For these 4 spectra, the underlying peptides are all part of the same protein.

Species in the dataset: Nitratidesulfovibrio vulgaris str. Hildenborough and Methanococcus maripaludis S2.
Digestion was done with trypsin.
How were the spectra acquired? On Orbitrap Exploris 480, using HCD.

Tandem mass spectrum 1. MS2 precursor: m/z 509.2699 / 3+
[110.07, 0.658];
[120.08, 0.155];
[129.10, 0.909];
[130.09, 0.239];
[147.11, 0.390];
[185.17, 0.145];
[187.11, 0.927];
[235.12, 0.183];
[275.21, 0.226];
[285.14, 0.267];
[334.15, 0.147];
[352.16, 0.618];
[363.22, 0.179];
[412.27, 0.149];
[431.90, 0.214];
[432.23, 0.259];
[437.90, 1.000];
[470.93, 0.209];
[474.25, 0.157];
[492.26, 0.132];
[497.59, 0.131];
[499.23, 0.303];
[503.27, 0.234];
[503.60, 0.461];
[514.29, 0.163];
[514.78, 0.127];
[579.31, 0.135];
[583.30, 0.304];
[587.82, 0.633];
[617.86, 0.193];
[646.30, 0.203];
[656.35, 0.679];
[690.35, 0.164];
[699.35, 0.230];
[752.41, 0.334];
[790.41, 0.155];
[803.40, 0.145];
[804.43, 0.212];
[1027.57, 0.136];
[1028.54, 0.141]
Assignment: DVHFFKNEPHKK 99%
Annotated peaks:
y10 3+	437.90
a2	187.11
y1-H2O	129.10
y10 2+	656.35
imm. H	110.07
y9 2+	587.82
b3	352.16
p-NH3 3+	503.60
y1	147.11
y6	752.41
b4	499.23
int HF	285.14
y1-NH3	130.09
p-H2O 3+	503.27
y2	275.21
y11 3+	470.93
b5	646.30
int PH	235.12
int PHK	363.22
b11 2+	690.35
y8 2+	514.29
imm. F	120.08
y3	412.27
b3-H2O	334.15
y8	1027.57
y9-NH3 2+	579.31
int EPHK	492.26

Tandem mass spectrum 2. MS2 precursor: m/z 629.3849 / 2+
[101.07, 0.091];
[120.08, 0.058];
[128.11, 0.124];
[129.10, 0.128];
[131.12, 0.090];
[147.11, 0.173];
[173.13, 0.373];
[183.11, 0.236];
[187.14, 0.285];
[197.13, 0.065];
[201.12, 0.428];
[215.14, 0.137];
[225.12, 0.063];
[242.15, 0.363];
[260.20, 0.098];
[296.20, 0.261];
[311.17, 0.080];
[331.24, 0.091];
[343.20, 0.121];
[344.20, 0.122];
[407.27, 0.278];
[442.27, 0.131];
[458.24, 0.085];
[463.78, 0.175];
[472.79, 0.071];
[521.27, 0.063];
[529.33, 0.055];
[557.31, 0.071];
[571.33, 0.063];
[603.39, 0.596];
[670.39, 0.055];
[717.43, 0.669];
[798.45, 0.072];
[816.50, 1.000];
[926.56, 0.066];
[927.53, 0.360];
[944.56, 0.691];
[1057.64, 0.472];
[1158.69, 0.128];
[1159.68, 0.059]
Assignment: VTLQVNPVFIK 99%
Annotated peaks:
y7	816.50
y8	944.56
y6	717.43
y5	603.39
y9	1057.64
b2	201.12
a2	173.13
int LQ	242.15
y8-NH3	927.53
int TL-CO	187.14
y3	407.27
b3-H2O	296.20
b2-H2O	183.11
y1	147.11
int TL	215.14
b4	442.27
y1-H2O	129.10
y10	1158.69
int PVF	344.20
int TLQ	343.20
y2	260.20
imm. Q	101.07
int VNP	311.17
y8 2+	472.79
int PV	197.13
y10-NH3 2+	571.33
imm. F	120.08
y9 2+	529.33

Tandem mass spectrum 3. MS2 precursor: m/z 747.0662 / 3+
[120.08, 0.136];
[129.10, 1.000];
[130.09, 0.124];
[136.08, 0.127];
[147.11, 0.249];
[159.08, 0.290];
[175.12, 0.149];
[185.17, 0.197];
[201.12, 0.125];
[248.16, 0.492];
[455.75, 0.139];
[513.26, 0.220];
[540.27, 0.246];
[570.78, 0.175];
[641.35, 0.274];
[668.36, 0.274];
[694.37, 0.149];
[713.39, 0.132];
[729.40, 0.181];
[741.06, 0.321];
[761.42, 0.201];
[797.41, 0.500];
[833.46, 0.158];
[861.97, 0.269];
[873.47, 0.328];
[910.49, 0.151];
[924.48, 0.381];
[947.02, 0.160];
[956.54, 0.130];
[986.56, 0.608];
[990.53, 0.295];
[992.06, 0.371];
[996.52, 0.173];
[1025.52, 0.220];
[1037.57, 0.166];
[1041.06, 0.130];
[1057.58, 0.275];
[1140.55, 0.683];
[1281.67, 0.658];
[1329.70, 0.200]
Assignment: TGTSGIKLDLIDDIEKYETK 99%
Annotated peaks:
y1-H2O	129.10
y9	1140.55
b10	986.56
y6	797.41
y2	248.16
b9	873.47
p-H2O 3+	741.06
y17 2+	990.53
b2	159.08
y5	668.36
y14 2+	861.97
y1	147.11
y4	540.27
y8 2+	513.26
y8	1025.52
b13	1329.70
y9 2+	570.78
b18 2+	996.52
y16 2+	947.02
y7	910.49
y18 3+	694.37
y7 2+	455.75
b14-NH3 2+	713.39
y18 2+	1041.06
imm. Y	136.08
y1-NH3	130.09

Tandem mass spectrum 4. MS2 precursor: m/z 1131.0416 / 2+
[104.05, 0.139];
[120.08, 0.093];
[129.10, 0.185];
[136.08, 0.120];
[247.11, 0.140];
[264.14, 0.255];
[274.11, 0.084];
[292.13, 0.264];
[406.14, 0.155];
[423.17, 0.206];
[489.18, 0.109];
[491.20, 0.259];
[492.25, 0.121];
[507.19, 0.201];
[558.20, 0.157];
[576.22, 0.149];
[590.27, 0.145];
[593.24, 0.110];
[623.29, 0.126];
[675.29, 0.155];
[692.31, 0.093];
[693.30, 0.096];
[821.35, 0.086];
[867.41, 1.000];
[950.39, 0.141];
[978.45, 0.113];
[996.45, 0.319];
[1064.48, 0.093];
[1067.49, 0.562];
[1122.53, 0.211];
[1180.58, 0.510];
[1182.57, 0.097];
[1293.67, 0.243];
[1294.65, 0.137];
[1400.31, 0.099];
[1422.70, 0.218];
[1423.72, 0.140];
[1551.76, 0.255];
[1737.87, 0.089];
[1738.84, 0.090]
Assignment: QYMTSVEEIIAEPFMDVMK 99%
Annotated peaks:
y7	867.41
y9	1067.49
y10	1180.58
y8	996.45
b2	292.13
int PFMD	491.20
a2	264.14
y13	1551.76
y11	1293.67
y12	1422.70
p-NH3 2+	1122.53
b3	423.17
b4-NH3	507.19
y1-H2O	129.10
b3-NH3	406.14
int PFMDV	590.27
b8-H2O	950.39
imm. M	104.05
y5	623.29
y4	492.25
imm. Y	136.08
y8-H2O	978.45
b5-H2O	593.24
b6-NH3	693.30
b6-H2O	692.31
imm. F	120.08
y15	1737.87
b7-H2O	821.35

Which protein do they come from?
tRNA pseudouridine synthase Pus10 (pus10, Q6M124, Methanococcus maripaludis).

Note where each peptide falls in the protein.
TGTSGIKLDLIDDIEKYETK (86-105), VTLQVNPVFIK (216-226), QYMTSVEEIIAEPFMDVMK (260-278), DVHFFKNEPHKK (342-353).

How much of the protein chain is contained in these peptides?
62 of 470 residues; coverage 13%.